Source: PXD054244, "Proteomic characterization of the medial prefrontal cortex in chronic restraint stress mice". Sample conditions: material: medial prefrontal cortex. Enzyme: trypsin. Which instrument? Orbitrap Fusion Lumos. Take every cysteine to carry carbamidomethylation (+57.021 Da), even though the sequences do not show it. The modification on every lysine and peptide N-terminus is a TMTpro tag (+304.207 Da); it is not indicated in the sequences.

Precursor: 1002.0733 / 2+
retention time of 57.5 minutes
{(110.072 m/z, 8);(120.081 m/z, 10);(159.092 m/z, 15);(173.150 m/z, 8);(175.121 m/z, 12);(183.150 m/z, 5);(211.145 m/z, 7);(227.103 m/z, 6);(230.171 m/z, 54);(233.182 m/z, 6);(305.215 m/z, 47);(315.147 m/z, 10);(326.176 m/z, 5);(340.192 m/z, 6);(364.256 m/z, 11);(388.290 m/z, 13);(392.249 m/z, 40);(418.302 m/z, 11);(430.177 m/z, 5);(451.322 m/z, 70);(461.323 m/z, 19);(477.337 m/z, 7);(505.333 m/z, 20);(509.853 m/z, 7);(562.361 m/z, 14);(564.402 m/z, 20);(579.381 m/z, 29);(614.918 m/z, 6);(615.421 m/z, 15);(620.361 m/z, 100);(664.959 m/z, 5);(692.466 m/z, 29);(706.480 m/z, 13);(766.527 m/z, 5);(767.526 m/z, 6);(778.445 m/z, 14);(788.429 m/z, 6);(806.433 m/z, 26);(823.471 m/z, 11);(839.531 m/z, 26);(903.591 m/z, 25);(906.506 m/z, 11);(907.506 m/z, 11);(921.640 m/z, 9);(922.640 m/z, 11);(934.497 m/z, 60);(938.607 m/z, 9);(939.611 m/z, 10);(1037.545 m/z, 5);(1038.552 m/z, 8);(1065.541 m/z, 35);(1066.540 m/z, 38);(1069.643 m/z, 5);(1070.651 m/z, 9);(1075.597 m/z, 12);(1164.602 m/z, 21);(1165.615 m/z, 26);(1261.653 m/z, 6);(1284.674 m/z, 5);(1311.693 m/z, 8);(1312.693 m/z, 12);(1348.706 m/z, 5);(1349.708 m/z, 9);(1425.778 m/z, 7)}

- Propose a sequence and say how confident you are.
  SLDWQMVFLQK
Reliability: very strong

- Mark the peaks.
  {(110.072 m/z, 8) n/a;(120.081 m/z, 10) Imm-F;(159.092 m/z, 15) Imm-W;(173.150 m/z, 8) n/a;(175.121 m/z, 12) n/a;(183.150 m/z, 5) n/a;(211.145 m/z, 7) n/a;(227.103 m/z, 6) n/a;(230.171 m/z, 54) n/a;(233.182 m/z, 6) n/a;(305.215 m/z, 47) intact tag;(315.147 m/z, 10) internal-WQ;(326.176 m/z, 5) n/a;(340.192 m/z, 6) n/a;(364.256 m/z, 11) a1+;(388.290 m/z, 13) n/a;(392.249 m/z, 40) b1+;(418.302 m/z, 11) n/a;(430.177 m/z, 5) internal-DWQ;(451.322 m/z, 70) y1+;(461.323 m/z, 19) n/a;(477.337 m/z, 7) a2+;(505.333 m/z, 20) b2+;(509.853 m/z, 7) n/a;(562.361 m/z, 14) n/a;(564.402 m/z, 20) n/a;(579.381 m/z, 29) y2+;(614.918 m/z, 6) n/a;(615.421 m/z, 15) n/a;(620.361 m/z, 100) b3+;(664.959 m/z, 5) n/a;(692.466 m/z, 29) y3+;(706.480 m/z, 13) n/a;(766.527 m/z, 5) n/a;(767.526 m/z, 6) n/a;(778.445 m/z, 14) a4+;(788.429 m/z, 6) b4-H2O+;(806.433 m/z, 26) b4+;(823.471 m/z, 11) n/a;(839.531 m/z, 26) y4+;(903.591 m/z, 25) n/a;(906.506 m/z, 11) a5+;(907.506 m/z, 11) a5+ M+1;(921.640 m/z, 9) n/a;(922.640 m/z, 11) n/a;(934.497 m/z, 60) b5+;(938.607 m/z, 9) y5+;(939.611 m/z, 10) y5+ M+1;(1037.545 m/z, 5) a6+;(1038.552 m/z, 8) n/a;(1065.541 m/z, 35) b6+;(1066.540 m/z, 38) b6+ M+1;(1069.643 m/z, 5) y6+;(1070.651 m/z, 9) n/a;(1075.597 m/z, 12) n/a;(1164.602 m/z, 21) b7+;(1165.615 m/z, 26) b7+ M+1;(1261.653 m/z, 6) n/a;(1284.674 m/z, 5) n/a;(1311.693 m/z, 8) n/a;(1312.693 m/z, 12) n/a;(1348.706 m/z, 5) n/a;(1349.708 m/z, 9) n/a;(1425.778 m/z, 7) n/a}